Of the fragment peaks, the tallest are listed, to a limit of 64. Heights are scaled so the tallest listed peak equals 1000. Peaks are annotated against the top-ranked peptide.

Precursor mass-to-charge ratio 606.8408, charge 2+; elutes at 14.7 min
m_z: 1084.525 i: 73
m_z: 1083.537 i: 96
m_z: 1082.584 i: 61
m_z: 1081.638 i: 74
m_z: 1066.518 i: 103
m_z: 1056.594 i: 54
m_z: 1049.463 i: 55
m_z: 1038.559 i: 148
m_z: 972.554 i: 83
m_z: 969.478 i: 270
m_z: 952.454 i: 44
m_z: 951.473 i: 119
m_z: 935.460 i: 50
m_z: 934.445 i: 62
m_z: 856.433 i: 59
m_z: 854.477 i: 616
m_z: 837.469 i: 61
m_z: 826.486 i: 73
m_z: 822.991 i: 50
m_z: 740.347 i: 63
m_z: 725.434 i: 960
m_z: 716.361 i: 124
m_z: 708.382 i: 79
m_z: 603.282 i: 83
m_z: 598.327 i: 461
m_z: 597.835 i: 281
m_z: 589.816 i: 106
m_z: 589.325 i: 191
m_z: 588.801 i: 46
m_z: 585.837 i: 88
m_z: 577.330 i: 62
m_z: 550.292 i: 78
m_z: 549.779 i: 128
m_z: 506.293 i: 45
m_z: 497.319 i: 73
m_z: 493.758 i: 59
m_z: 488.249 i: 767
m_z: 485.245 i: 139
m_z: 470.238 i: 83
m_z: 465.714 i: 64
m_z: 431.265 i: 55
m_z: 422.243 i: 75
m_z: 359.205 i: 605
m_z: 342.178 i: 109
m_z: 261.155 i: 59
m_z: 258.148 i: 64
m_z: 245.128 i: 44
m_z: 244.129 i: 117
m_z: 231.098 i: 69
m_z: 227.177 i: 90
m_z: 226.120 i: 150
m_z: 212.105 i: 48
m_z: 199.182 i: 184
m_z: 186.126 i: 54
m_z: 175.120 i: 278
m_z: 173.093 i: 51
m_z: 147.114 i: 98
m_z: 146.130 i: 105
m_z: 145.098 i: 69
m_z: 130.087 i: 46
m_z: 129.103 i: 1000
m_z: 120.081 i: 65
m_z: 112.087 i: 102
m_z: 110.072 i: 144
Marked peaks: 175.12 is y1 +R, 359.21 is y3 +PS, 488.25 is y4 +E, 603.28 is y5 +D, 716.36 is y6 +L, 493.76 is y8++ +NR, 227.18 is b2 +LL, 497.32 is b4 +NR, 725.43 is b6 +LD, 854.48 is b7 +E, 1038.56 is b9 +PS, 245.13 is y2-NH3, 342.18 is y3-NH3, 470.24 is y4-H2O, 969.48 is y8-NH3, 485.25 is y8-NH3++, 199.18 is a2, 826.49 is a7, 597.84 is prec-H2O++, 598.33 is prec-NH3++, 112.09 is immonium R-NH3
Top candidate: LLNRLDEPSR
Match confidence: high, 99%
Modifications: none
Chemical formula: C51H89N17O17
Calculated monoisotopic mass: 1211.6622 Da
Mass error: +4.0 ppm
Matched intensity: 57%
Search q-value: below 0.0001
Source protein: Putative ABC transport system ATP-binding protein (SAMN02745219_00156, A0A1M6AI33)
Measured neutral mass: 1211.667 Da

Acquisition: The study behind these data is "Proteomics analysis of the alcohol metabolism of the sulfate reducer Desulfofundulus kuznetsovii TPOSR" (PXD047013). The sample was sourced from Desulfofundulus sp. TPOSR. Experimental condition: strain: TPOSR (DSM 110707); genome: GCF_011393055.1; material: cells; treatment: lactate (20 mM) as electron donor; time: mid-exponential phase. Protease used: trypsin. Instrument and fragmentation method: Orbitrap Exploris 480, HCD.